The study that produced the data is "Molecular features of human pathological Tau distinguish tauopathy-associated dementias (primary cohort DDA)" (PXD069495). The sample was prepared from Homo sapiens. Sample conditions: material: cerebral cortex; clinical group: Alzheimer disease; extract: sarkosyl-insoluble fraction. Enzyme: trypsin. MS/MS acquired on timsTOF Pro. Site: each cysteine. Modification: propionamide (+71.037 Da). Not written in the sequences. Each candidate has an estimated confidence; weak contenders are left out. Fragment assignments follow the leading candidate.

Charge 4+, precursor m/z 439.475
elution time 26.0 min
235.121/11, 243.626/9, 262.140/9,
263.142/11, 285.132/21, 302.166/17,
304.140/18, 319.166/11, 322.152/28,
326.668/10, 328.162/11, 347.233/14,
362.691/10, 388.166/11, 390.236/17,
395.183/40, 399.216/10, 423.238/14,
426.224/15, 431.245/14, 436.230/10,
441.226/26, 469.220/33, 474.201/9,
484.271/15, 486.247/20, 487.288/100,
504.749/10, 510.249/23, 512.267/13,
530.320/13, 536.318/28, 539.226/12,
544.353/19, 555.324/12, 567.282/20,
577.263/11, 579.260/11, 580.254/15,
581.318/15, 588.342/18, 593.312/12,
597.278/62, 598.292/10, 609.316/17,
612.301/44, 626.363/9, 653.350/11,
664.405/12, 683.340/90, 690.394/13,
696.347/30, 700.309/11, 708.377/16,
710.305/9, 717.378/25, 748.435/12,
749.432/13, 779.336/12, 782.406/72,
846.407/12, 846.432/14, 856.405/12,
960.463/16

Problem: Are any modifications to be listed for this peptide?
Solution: No modification to report.

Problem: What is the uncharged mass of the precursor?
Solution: The m/z less the proton mass (1.00728), all multiplied by 4, is 1753.871 Da.

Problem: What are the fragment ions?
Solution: {"y(2) +DK": 262.14, "y(3) +K": 390.24, "y(4) +P": 487.29, "y(5) +T": 588.34, "y(6) +E": 717.38, "y(7) +E": 846.43, "y(8) +N": 960.46, "b(3) +SPH": 322.15, "b(4) +F": 469.22, "b(5) +Q": 597.28, "b(6) +V": 696.35, "b(3)-H2O": 304.14, "b(5)-NH3": 580.25, "a(4)": 441.23, "PHFQ internal": 510.25, "PHFQV internal": 609.32}

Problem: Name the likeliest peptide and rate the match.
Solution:
- SPHFQVVNEETPKDK (confidence 99%)

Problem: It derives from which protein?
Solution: Rab GTPase-activating protein 1 (RABGAP1, Q9Y3P9), residues 389 to 403.

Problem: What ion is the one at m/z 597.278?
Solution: For m/z 597.278, the assignment is b(5): the first 5 residues (SPHFQ), charge 1+.